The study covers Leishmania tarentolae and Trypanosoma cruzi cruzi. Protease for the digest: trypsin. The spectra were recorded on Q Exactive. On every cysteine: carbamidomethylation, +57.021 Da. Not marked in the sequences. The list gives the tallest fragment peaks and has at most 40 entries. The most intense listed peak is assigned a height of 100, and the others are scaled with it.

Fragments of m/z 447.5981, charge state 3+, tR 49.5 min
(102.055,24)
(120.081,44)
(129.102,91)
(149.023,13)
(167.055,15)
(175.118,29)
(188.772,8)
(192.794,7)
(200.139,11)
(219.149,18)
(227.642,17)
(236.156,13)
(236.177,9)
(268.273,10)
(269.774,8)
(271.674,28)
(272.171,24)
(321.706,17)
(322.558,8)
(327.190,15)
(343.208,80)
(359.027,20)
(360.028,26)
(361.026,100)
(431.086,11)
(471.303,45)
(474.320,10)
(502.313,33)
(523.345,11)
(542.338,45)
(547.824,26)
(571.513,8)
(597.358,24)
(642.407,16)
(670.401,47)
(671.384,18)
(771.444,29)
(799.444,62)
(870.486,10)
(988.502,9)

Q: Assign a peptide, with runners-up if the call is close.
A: FVRVPAEAKAPR
Posterior probability: 99%

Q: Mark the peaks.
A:
- y1+ +R, 175.12
- y2+ +P, 272.17
- y3+ +A, 343.21
- y4+ +K, 471.30
- y4++, 236.16
- y5+ +A, 542.34
- y5++, 271.67
- y6+ +E, 671.38
- y10++, 547.82
- y11++ +V, 597.36
- b4+, 502.31
- b6+ +PA, 670.40
- b7+ +E, 799.44
- b8+ +A, 870.49
- y4-NH3++, 227.64
- b6-NH3++, 327.19
- a2+, 219.15
- a4+, 474.32
- a6+, 642.41
- a7+, 771.44
- internal-AK, 200.14
- imm(E), 102.06
- imm(F), 120.08

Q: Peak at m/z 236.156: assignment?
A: The peak at m/z 236.156 is the ion y4++, which here means the last 4 residues (KAPR), charge 2+.